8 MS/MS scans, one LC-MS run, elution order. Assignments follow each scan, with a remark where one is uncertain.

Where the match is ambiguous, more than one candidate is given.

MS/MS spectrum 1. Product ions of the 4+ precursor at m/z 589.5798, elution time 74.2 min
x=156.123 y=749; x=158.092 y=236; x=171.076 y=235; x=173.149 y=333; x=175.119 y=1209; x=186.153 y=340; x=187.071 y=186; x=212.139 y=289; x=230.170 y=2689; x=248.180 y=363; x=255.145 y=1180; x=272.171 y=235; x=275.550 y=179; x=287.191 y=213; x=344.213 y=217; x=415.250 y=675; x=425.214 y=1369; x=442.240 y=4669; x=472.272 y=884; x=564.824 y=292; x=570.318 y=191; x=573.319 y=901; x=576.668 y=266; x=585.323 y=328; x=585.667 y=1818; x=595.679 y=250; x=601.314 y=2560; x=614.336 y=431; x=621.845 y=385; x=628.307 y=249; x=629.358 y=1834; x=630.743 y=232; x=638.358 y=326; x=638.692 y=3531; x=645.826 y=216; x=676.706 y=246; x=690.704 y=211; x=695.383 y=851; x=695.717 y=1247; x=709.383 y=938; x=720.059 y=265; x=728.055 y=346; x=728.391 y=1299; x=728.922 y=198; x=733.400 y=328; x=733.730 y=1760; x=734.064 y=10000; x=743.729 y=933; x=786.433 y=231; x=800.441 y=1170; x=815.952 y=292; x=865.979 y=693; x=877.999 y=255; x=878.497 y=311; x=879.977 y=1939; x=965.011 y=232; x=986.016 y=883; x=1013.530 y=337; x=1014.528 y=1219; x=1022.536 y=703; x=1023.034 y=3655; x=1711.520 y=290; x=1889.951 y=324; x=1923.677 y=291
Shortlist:
#1 (tmt)-GGAGEP(ox)GK(tmt)NGAK(tmt)GEP(ox)GPR: more likely than not, 75%
Labelled peaks:
y1-NH3	158.092
y1	175.119
whole tag	230.170
y2-NH3	255.145
y2	272.171
b1	287.191
b2	344.213
b3	415.250
y4-NH3	425.214
y4	442.240
b4	472.272
b8++	564.824
a5	573.319
b12+++	576.668
prec-NH3++++	585.323
y13+++	585.667
b13+++	595.679
b5	601.314
y10++	614.336
b9++	621.845
y6	628.307
b14+++	638.692
b16+++	695.383
b16+++ M+1	695.717
y13++	877.999
y13++ M+1	878.497

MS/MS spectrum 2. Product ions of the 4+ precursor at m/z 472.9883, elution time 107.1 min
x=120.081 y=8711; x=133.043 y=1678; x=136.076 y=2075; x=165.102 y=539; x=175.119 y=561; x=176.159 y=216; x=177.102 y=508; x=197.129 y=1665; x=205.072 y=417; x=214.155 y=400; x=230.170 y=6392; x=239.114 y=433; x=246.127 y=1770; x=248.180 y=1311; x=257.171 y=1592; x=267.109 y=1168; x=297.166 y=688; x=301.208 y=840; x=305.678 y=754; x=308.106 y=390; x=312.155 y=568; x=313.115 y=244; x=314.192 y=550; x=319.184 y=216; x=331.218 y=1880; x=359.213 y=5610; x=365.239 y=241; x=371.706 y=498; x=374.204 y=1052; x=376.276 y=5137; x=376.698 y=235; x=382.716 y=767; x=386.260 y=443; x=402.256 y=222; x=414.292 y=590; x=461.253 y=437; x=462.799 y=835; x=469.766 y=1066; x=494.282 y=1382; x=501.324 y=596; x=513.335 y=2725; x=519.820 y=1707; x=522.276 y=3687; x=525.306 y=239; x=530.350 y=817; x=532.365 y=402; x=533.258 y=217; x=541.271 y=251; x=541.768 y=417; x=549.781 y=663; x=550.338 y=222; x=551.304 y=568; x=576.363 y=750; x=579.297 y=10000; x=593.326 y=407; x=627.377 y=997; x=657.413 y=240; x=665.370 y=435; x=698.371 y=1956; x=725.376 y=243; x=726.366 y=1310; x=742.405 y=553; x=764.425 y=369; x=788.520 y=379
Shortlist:
#1 (tmt)-EYGFC(cam)IM(ox)DNHK(tmt) as its M+1 isotope: highly likely, 90%
PTMs: a TMT 6/10/11-plex tag on the N-terminus, carbamidomethylation on C5, oxidation on M7 and a TMT 6/10/11-plex tag on K11
Bond coverage: 8 of 10
Source protein: DNA topoisomerase 1 (TOP1, P11387)
Location: 337-347
Order not shown by the fragments: C5-M7
Labelled peaks:
imm(F)	120.081
imm(C(cam))	133.043
imm(Y)	136.076
whole tag	230.170
y2++	257.171
y3-NH3++	305.678
int FC(cam)	308.106
y3++	314.192
a1	331.218
b1	359.213
y4++	371.706
y1	376.276
a2	494.282
y2	513.335
b2	522.276
a3	551.304
b3	579.297
y3	627.377
a4	698.371
y4-NH3	725.376
b4	726.366
y4	742.405

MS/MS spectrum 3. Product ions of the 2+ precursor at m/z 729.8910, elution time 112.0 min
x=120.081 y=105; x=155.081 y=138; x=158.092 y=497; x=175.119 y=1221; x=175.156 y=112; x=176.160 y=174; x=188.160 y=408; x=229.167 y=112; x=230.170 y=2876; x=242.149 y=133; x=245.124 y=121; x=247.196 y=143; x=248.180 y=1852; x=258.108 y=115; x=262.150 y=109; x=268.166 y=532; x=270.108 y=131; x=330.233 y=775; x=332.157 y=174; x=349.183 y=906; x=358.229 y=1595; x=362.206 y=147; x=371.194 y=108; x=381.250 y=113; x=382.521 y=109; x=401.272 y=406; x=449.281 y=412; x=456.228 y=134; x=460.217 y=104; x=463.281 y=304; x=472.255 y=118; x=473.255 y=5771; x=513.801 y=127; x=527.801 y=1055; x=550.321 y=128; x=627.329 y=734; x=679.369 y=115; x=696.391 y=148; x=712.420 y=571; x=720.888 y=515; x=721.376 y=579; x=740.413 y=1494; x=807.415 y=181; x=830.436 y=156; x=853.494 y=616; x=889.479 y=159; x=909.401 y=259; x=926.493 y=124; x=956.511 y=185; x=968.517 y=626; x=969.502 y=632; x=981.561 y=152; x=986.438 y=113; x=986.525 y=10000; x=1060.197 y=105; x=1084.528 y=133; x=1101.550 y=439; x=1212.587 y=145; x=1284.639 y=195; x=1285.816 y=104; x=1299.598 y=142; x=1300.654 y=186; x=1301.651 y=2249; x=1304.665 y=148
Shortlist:
#1 (tmt)-QDPGLLQESSR: almost certain, 99%
PTMs: a TMT 6/10/11-plex tag on the N-terminus
Mass error: -0.2 ppm
Bond coverage: 10 of 10
Source protein: Envoplakin (EVPL, Q92817)
Location: 1144-1154
Order not shown by the fragments: none
Labelled peaks:
int PG	155.081
y1-NH3	158.092
y1	175.119
whole tag	230.170
int LQ	242.149
y2-NH3	245.124
int QE	258.108
y2	262.150
int PGL	268.166
int DPG	270.108
a1	330.233
y3-NH3	332.157
y3	349.183
b1	358.229
int LQE	371.194
int PGLL	381.250
b2-NH3	456.228
y4-H2O	460.217
b2	473.255
b4	627.329
a5	712.420
prec-H2O++	720.888
prec-NH3++	721.376
b5	740.413
b6	853.494
y8	889.479
y9-H2O	968.517
y9-NH3	969.502
b7	981.561
y9	986.525
y10-NH3	1084.528
y10	1101.550

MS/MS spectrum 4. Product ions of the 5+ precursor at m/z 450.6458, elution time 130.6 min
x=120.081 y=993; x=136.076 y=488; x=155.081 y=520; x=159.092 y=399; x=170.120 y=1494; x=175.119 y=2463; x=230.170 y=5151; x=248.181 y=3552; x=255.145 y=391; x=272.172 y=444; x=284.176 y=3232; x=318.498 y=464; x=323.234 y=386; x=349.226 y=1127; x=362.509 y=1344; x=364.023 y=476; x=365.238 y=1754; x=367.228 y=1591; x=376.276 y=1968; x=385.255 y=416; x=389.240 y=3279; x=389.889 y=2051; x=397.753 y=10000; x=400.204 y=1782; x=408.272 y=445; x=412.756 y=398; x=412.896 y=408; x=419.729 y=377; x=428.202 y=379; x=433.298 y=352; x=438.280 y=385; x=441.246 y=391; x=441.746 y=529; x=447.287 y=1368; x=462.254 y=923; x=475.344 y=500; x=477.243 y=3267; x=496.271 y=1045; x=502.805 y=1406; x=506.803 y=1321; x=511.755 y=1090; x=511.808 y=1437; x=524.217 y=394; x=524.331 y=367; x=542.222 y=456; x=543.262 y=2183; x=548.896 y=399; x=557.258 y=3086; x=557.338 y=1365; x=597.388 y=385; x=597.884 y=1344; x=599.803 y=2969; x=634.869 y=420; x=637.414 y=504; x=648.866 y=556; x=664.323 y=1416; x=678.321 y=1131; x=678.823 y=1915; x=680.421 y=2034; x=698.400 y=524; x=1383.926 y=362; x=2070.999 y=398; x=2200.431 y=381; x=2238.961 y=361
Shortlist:
#1 (tmt)-HEWRDC(cam)IEVPGVRLPR as its M+1 isotope: almost certain, 99%
PTMs: a TMT 6/10/11-plex tag on the N-terminus and carbamidomethylation on C6
Bond coverage: 12 of 15
Source protein: VIP36-like protein (LMAN2L, Q9H0V9)
Location: 232-247
Order not shown by the fragments: W3-R4, G11-R13
Labelled peaks:
int PG	155.081
imm(W)	159.092
y1	175.119
whole tag	230.170
y2-NH3	255.145
y2	272.172
b5+++	318.498
y6++	349.226
b1	367.228
y3	385.255
y7-NH3++	389.240
y7++	397.753
b4++	419.729
y8++	447.287
b5++	477.243
b2	496.271
y9-H2O++	502.805
y9++	511.808
y4-NH3	524.331
b6++	557.258
b8++	678.321
b8++ M+1	678.823
y6-NH3	680.421

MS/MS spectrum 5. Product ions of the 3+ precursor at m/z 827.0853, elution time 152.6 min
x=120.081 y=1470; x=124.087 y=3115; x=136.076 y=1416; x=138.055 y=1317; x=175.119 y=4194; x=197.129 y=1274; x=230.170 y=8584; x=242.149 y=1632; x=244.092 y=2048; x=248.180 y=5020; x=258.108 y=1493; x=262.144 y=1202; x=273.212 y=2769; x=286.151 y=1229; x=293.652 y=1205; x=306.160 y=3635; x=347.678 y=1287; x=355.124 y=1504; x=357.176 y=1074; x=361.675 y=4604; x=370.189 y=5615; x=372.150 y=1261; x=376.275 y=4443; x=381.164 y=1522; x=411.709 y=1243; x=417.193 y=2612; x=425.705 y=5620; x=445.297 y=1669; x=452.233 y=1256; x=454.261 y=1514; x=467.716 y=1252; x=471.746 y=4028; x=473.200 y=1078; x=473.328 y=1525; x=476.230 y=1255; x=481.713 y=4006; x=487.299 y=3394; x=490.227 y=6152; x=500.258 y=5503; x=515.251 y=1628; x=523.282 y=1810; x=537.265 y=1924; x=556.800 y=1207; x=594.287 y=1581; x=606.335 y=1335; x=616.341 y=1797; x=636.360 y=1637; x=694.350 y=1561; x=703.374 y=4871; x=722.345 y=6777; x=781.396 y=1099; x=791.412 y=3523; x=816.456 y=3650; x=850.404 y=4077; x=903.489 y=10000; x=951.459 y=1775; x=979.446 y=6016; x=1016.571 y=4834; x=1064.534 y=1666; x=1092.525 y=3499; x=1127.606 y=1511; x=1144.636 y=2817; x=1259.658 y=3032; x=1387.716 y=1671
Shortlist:
#1 (tmt)-C(triox)RGQQEIQDQLSLSEALQR: highly likely, 90%
PTMs: a TMT 6/10/11-plex tag on the N-terminus and trioxidation on C1
Mass error: +0.2 ppm
Bond coverage: 16 of 18
Source protein: Interferon-induced GTP-binding protein Mx1 (MX1, P20591)
Location: 280-298
Order not shown by the fragments: A16-Q18
Labelled peaks:
y1	175.119
whole tag	230.170
int IQ	242.149
int QD	244.092
int QE	258.108
y2-NH3	286.151
int IQD	357.176
b4++	361.675
int QDQ	372.150
b1	381.164
b5-NH3++	417.193
b5++	425.705
b6-NH3++	481.713
y4	487.299
b6++	490.227
b2	537.265
b3	594.287
y5	616.341
a4	694.350
y6	703.374
b4	722.345
y7	816.456
b5	850.404
y8	903.489
b6	979.446
y9	1016.571
a7	1064.534
b7	1092.525
y10-NH3	1127.606
y10	1144.636
y11	1259.658
y12	1387.716

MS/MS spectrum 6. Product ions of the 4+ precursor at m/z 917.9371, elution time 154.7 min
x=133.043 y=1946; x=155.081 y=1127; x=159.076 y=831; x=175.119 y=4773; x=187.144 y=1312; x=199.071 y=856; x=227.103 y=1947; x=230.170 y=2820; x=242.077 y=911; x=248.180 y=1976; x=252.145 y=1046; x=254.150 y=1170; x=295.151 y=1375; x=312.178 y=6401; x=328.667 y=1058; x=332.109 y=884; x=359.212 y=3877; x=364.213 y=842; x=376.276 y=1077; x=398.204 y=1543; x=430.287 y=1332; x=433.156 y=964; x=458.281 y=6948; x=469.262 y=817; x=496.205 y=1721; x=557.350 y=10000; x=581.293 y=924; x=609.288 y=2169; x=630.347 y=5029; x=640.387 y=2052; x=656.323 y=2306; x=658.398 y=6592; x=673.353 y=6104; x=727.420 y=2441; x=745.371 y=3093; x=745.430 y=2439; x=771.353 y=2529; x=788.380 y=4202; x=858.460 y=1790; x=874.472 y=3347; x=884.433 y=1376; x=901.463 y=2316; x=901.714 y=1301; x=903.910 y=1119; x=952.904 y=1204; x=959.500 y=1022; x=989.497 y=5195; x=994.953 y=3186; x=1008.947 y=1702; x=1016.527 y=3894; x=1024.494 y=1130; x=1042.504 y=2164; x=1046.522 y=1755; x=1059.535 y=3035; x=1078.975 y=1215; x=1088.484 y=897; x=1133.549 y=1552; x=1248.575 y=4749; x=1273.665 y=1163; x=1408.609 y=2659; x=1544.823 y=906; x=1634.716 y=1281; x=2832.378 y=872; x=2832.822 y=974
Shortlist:
#1 (tmt)-EVVTSEDGSDC(cam)PEAM(ox)DLGTLSGIGTLDGFRHR as its M+2 isotope: more likely than not, 75%
#2 (tmt)-EVVTSEDGSDC(cam)P(ox)EAMDLGTLSGIGTLDGFRHR as its M+2 isotope: less likely, 15%
Source protein: Fibrinogen alpha chain (FGA, P02671)
Location: 481-512
Labelled peaks under the best match:
imm(C(cam))	133.043
int GT	159.076
y1	175.119
int PE	227.103
whole tag	230.170
y2-NH3	295.151
y2	312.178
int SED	332.109
b1	359.212
a2	430.287
int TSED	433.156
b2	458.281
b3	557.350
b4-H2O	640.387
b4	658.398
b5-H2O	727.420
b5	745.430
b6	874.472
b7	989.497
b8	1046.522
b9	1133.549
b10	1248.575
b11	1408.609
b13	1634.716

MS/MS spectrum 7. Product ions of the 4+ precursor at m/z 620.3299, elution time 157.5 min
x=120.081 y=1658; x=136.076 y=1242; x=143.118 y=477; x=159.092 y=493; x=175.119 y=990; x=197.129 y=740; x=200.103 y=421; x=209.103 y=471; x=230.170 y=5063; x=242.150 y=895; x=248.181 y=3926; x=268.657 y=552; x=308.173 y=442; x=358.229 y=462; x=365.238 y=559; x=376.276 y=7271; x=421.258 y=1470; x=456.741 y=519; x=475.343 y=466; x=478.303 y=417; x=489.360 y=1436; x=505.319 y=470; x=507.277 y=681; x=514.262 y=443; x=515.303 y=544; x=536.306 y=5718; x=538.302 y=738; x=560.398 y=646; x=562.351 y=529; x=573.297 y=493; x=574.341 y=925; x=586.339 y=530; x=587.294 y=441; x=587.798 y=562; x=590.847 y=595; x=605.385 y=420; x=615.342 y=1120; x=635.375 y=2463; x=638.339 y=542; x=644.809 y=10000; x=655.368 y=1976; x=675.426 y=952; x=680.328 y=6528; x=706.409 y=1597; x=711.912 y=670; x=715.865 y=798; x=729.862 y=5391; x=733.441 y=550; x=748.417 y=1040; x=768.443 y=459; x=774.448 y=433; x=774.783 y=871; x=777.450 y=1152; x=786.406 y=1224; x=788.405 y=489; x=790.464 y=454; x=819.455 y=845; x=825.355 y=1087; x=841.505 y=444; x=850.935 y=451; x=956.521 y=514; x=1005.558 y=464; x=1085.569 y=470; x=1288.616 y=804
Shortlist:
#1 (tmt)-NRDAPEGGFDAVLQAAVC(cam)K(tmt) as its M+2 isotope: more likely than not, 80%
#2 (tmt)-NRDAPEGGFDAVLQ(deam)AAVC(cam)K(tmt) as its M+1 isotope: less likely, 20%
Source protein: Integrin beta-5 (ITGB5, P18084)
Location: 242-260
Labelled peaks under the best match:
imm(F)	120.081
int QA	200.103
whole tag	230.170
b2-NH3++	242.150
y2++	268.657
b3++	308.173
y1	376.276
b6++	456.741
y2	536.306
y9-NH3++	586.339
b9++	587.294
b9++ M+1	587.798
b3	615.342
y3	635.375
b10++	644.809
b11++	680.328
y4	706.409
b12++	729.862
y5	777.450
b13++	786.406
b10	1288.616

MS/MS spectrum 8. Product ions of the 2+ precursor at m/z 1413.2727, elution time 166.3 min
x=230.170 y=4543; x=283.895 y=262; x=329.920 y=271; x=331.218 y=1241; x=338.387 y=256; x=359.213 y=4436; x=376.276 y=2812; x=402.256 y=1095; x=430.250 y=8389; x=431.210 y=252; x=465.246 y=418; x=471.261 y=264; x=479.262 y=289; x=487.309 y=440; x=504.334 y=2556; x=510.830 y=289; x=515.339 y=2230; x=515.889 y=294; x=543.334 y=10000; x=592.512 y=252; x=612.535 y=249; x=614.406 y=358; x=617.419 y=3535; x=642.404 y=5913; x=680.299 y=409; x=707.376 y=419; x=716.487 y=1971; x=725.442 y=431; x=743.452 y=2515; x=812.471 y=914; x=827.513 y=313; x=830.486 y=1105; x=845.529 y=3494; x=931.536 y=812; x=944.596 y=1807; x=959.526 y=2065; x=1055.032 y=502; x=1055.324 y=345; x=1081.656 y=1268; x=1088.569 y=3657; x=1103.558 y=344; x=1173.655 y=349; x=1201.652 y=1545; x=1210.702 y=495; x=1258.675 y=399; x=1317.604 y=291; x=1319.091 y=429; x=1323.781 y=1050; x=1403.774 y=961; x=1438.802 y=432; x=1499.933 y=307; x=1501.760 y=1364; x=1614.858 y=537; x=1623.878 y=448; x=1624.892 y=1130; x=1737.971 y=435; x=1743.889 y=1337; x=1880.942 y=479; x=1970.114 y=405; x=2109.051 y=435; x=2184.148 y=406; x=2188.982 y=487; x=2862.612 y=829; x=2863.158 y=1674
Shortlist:
#1 (tmt)-EAIVTSEELGQDLEHVEVLQK(tmt) as its M+1 isotope: almost certain, 99%
PTMs: a TMT 6/10/11-plex tag on the N-terminus and a TMT 6/10/11-plex tag on K21
Bond coverage: 20 of 20
Source protein: Spectrin alpha chain, non-erythrocytic 1 (SPTAN1, Q13813)
Location: 169-189
Order not shown by the fragments: none
Labelled peaks:
whole tag	230.170
a1	331.218
b1	359.213
y1	376.276
a2	402.256
b2	430.250
int HVEV	465.246
int LEHV	479.262
y2-NH3	487.309
y2	504.334
a3	515.339
b3	543.334
a4	614.406
y3	617.419
b4	642.404
y4	716.487
b5-H2O	725.442
b5	743.452
b6-H2O	812.471
y5-H2O	827.513
b6	830.486
y5	845.529
a7	931.536
y6	944.596
b7	959.526
b17++	1055.032
y7	1081.656
b8	1088.569
a9	1173.655
b9	1201.652
y8	1210.702
b10	1258.675
y9	1323.781
prec-H2O++	1403.774
y10	1438.802
b12	1501.760
y12	1623.878
y12 M+1	1624.892
b14	1743.889
b15	1880.942
b17	2109.051

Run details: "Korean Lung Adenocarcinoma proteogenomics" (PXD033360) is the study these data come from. Derived from Homo sapiens. Conditions of this sample: material: lung tissue; clinical group: never-smoker lung adenocarcinoma without EGFR or ALK alteration; extract: tryptic peptides, high-pH reversed-phase fraction, global proteome; fraction: 18. The digest was prepared with trypsin. Which instrument and fragmentation? Q Exactive and HCD.